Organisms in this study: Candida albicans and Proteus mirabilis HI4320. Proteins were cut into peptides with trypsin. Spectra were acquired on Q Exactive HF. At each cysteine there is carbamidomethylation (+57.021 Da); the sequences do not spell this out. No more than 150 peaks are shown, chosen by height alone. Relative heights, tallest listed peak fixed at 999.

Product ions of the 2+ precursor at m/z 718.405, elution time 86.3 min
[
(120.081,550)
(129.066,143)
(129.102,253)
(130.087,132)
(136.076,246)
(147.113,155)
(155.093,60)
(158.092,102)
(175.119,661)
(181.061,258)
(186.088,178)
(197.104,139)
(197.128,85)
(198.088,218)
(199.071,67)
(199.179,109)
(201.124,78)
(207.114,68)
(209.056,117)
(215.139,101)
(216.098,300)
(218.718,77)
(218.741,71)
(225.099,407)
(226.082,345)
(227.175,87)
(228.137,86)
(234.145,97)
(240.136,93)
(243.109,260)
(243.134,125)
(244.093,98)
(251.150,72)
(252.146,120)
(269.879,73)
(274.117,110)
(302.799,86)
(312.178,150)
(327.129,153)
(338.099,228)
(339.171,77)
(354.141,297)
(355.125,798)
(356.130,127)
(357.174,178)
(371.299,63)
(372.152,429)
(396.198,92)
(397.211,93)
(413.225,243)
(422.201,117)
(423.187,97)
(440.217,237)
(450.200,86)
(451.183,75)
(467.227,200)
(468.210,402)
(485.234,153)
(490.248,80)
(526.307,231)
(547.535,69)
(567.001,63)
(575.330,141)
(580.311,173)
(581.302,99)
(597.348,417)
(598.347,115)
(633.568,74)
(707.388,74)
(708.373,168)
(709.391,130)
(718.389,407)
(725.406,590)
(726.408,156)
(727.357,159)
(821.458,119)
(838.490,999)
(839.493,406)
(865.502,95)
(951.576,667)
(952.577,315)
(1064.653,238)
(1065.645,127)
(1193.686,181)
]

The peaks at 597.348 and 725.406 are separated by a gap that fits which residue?
Gap 128.058: glutamine (Q), residue mass 128.059.

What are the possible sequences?
QNELLLQALTHR
Reliability: firm, 99%

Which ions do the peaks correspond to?
* 158.092 = y1-NH3
* 175.119 = y1
* 197.128 = internal LT-H2O
* 199.179 = internal LL-CO
* 215.139 = internal LT
* 216.098 = internal NE-CO
* 225.099 = b2-H2O
* 226.082 = b2-NH3
* 227.175 = internal LL
* 243.109 = b2
* 243.134 = internal EL
* 244.093 = internal NE
* 312.178 = y2
* 354.141 = b3-H2O
* 355.125 = b3-NH3
* 356.130 = b3-NH3+i
* 357.174 = internal NEL
* 372.152 = b3
* 396.198 = y3-NH3
* 413.225 = y3
* 467.227 = b4-H2O
* 468.210 = b4-NH3
* 485.234 = b4
* 526.307 = y4
* 580.311 = b5-H2O
* 581.302 = b5-NH3
* 597.348 = y5
* 598.347 = y5+i
* 707.388 = y6-H2O
* 708.373 = y6-NH3
* 709.391 = prec-H2O(2+)
* 725.406 = y6
* 726.408 = y6+i
* 821.458 = b7-H2O
* 838.490 = y7
* 839.493 = y7+i
* 951.576 = y8
* 952.577 = y8+i
* 1064.653 = y9
* 1193.686 = y10

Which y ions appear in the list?
y1, y2, y3, y4, y5, y6, y7, y8, y9 and y10.